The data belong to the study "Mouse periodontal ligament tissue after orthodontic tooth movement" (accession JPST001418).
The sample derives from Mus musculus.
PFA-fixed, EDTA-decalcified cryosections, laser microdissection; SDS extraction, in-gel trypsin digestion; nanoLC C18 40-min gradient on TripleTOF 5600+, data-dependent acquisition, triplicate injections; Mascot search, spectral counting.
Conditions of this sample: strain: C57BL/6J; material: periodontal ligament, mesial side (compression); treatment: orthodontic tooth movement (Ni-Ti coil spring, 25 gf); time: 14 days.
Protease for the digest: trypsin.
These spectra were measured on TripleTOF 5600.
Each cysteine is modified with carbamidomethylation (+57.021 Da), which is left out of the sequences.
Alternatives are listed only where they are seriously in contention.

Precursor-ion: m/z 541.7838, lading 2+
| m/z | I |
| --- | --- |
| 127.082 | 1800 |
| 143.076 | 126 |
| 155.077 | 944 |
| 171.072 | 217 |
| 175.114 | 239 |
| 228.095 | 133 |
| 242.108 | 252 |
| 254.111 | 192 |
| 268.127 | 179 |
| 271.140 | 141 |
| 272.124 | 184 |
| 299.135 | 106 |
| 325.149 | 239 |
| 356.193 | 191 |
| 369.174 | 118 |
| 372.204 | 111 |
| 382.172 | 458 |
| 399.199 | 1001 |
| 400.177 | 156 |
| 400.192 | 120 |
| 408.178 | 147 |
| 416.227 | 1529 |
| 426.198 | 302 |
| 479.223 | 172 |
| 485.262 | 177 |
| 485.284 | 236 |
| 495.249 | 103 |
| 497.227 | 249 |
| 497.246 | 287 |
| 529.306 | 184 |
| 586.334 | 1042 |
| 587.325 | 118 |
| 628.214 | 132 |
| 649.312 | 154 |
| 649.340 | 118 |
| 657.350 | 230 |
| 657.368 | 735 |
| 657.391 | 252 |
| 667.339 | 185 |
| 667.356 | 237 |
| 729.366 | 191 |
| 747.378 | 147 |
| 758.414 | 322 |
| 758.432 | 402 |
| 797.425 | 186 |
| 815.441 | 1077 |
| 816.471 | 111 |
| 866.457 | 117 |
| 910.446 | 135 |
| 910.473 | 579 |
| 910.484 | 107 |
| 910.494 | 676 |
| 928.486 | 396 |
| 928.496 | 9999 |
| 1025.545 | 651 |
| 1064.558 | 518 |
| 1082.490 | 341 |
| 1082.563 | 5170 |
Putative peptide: DGVPGQERPK (confidence 90%)
Chemical formula: C45H75N15O16
Precursor error: +1.3 ppm
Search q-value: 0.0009
From protein: Microtubule-associated protein (Map4, A0A0G2JFH2)
Position in protein: 801-810
Precursor neutral mass: 1081.553 Da
Labelled peaks: 254.11 = b3-H2O | 272.12 = b3 | 369.17 = b4 | 426.20 = b5 | 529.31 = y4 | 657.37 = y5 | 910.49 = y8